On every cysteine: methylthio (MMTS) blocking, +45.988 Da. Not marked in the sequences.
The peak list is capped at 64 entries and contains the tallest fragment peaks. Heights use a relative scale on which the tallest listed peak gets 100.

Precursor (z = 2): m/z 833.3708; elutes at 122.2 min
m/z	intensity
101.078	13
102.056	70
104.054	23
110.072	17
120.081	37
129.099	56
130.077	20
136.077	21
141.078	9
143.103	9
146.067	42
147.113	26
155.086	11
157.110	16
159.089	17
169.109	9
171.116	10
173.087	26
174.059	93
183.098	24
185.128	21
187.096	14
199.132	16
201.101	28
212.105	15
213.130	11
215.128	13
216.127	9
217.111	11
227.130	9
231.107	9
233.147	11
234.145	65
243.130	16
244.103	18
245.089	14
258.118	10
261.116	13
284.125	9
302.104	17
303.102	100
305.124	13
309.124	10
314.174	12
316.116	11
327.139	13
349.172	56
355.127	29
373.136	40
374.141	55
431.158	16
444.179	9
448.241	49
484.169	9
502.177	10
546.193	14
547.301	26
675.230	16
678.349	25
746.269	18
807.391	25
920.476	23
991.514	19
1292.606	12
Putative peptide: (ac)-MEAGDEALEMVVDSK (very high, 99%)
Molecular formula: C68H112N16O28S2 | Error: -0.2 ppm | Neutral mass: 1664.727 Da
Peak assignments: imm E 102.056; imm M 104.054; y1+ 147.113; b1+ 174.059; internal-AL 185.128; y2+ 234.145; b2+ 303.102; internal-EAL 314.174; internal-DEA 316.116; y3+ 349.172; internal-EAGD 373.136; b3+ 374.141; b4+ 431.158; y4+ 448.241; b5+ 546.193; b6+ 675.230; y6+ 678.349; b7+ 746.269; y7+ 807.391; y8+ 920.476; y9+ 991.514; y12+ 1292.606

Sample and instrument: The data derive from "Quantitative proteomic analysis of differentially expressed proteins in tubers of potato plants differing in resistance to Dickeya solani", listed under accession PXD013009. The sample was taken from Solanum tuberosum. Sample details: material: tuber tissue. The digest was prepared with trypsin. The spectra were recorded on Q Exactive.